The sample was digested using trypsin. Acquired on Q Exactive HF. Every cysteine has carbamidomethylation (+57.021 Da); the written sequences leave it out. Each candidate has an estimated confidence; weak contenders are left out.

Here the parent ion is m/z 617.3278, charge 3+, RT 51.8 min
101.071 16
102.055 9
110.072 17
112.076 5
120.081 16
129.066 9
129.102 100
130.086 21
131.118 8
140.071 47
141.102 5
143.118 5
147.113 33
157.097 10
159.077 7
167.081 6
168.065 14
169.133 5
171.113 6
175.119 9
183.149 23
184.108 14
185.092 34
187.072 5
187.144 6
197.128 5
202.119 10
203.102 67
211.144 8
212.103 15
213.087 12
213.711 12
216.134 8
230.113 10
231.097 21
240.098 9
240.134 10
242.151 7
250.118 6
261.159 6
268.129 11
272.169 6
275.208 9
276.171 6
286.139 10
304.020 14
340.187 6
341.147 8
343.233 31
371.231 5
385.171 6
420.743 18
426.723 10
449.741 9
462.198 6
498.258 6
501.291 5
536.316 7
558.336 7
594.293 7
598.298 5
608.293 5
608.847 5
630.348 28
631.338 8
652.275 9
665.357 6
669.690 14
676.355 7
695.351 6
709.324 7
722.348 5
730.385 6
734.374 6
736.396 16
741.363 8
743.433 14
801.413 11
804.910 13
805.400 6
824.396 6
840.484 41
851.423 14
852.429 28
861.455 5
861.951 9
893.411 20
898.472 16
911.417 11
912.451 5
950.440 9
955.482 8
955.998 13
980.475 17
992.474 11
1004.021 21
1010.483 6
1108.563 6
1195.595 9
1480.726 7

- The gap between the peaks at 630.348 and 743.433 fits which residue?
  Between the peaks lies a gap of 113.085, matching leucine or isoleucine (L/I), for which the residue mass is 113.084.

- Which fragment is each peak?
  m/z 147.11: y1
m/z 343.23: y3
m/z 630.35: y6
m/z 743.43: y7
m/z 840.48: y8
m/z 420.74: y8++
m/z 804.91: y15++
m/z 242.15: b2
m/z 594.29: b5
m/z 695.35: b6
m/z 824.40: b7
m/z 911.42: b8
m/z 1010.48: b9
m/z 852.43: b16++
m/z 129.10: y1-H2O
m/z 130.09: y1-NH3
m/z 893.41: b8-H2O
m/z 992.47: b9-H2O
m/z 340.19: internal PIE
m/z 385.17: internal ESAP
m/z 498.26: internal PIESA
m/z 101.07: immonium Q
m/z 102.06: immonium E
m/z 110.07: immonium H

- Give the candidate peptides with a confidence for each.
  IQSQHTESVPIESAPVK
Confidence in the match: 0.99

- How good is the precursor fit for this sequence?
  m/z (calc) = 617.3267; error = +1.9 ppm.